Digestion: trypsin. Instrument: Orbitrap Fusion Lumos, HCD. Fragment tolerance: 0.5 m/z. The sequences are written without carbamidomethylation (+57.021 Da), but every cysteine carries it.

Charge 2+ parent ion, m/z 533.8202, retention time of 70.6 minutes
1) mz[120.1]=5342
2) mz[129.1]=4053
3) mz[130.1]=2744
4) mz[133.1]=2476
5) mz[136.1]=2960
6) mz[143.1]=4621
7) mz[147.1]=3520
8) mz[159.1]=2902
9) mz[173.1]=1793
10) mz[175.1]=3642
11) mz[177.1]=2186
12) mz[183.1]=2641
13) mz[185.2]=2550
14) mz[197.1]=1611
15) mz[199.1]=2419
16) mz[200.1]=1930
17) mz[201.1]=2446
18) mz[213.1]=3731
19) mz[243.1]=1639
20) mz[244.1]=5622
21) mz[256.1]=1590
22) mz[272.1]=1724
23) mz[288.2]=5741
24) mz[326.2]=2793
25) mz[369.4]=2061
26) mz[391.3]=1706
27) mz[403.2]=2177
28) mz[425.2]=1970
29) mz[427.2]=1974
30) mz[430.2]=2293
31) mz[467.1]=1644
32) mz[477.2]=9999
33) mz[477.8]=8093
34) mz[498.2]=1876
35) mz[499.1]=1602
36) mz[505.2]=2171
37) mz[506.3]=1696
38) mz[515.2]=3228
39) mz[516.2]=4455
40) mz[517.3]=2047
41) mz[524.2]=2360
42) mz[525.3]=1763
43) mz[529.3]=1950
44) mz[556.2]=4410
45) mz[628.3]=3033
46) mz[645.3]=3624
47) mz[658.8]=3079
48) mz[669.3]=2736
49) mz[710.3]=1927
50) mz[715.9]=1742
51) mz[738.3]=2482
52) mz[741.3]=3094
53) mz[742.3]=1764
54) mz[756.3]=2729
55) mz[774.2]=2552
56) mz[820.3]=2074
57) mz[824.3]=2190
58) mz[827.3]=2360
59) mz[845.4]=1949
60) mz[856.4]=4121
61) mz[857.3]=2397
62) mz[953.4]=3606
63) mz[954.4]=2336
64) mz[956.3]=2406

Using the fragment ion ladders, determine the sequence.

With m/z 533.8202 and charge 2+, the precursor has a neutral mass of 1065.626 Da.

Reading the y ions from the C-terminus, with water plus a proton (19.018) as the start:
y1 147.1: +128.1 = K/Q
y2 244.1: +97.0 = P
y3 430.2: +186.1 = W
y4 529.3: +99.1 = V
y5 628.3: +99.0 = V
y6 741.3: +113.0 = L/I
y7 856.4: +115.1 = D
y8 953.4: +97.0 = P
Gap from the last y ion to MH+: 113.2 = L/I

The peptide IPDIVVWPK is the match, with a theoretical mass of 1065.622 Da. The mass differences alone cannot distinguish L from I or K from Q.

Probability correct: 99%
Fragment assignments:
147.1 → y1
159.1 → immonium W
183.1 → a2
244.1 → y2
326.2 → b3
430.2 → y3
477.2 → y8++
529.3 → y4
628.3 → y5
741.3 → y6
742.3 → y6 13C
856.4 → y7
857.3 → y7 13C
953.4 → y8
954.4 → y8 13C